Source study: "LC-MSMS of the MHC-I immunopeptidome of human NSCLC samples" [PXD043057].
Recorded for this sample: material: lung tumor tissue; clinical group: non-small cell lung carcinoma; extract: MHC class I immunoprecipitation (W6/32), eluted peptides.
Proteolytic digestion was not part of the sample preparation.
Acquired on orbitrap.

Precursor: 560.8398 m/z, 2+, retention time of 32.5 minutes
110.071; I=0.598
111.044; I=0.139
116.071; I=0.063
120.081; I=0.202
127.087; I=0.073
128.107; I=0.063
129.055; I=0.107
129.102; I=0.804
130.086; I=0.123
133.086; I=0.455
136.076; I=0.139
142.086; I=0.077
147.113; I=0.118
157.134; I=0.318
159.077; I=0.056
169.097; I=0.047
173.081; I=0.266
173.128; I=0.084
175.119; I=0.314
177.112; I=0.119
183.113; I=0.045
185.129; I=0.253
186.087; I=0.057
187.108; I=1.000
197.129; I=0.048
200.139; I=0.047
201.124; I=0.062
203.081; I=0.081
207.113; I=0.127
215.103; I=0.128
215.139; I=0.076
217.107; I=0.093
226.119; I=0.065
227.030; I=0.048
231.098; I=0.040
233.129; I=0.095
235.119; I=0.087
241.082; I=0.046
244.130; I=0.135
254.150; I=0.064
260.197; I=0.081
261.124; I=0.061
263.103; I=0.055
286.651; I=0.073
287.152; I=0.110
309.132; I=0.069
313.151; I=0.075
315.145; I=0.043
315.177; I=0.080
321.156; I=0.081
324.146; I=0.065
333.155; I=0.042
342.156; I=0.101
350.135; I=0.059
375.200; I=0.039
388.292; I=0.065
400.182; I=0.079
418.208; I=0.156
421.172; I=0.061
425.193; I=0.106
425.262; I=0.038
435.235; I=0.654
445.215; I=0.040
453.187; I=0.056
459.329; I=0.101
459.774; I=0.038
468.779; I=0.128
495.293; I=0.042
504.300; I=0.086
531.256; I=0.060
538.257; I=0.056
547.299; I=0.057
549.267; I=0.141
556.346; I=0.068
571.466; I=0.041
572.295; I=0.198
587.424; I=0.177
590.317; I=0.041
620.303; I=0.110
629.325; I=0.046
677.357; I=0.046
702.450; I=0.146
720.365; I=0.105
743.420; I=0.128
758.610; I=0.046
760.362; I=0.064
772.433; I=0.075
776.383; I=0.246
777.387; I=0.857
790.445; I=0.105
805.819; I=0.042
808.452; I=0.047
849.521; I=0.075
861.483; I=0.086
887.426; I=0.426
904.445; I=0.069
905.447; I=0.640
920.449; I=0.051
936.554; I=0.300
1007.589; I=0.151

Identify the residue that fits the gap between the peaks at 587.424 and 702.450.
Between the peaks lies a gap of 115.026, matching aspartate (D), for which the residue mass is 115.027.

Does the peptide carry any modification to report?
None.

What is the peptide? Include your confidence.
IASFDKAKLK - 99%

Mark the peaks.
imm(F) (120.081); y1-H2O (129.102); y1-NH3 (130.086); y1 (147.113); a2 (157.134); b2 (185.129); b3-H2O (254.150); y2 (260.197); y3 (388.292); y7²⁺ (425.262); y4 (459.329); y8-H2O²⁺ (459.774); y8²⁺ (468.779); y9-H2O²⁺ (495.293); y9²⁺ (504.300); y5 (587.424); y6 (702.450); y7 (849.521); b8 (861.483); y8 (936.554); y9 (1007.589)

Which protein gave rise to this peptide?
Thymosin beta-10 (TMSB10, P63313), residues 10 to 19.

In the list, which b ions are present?
b2 and b8.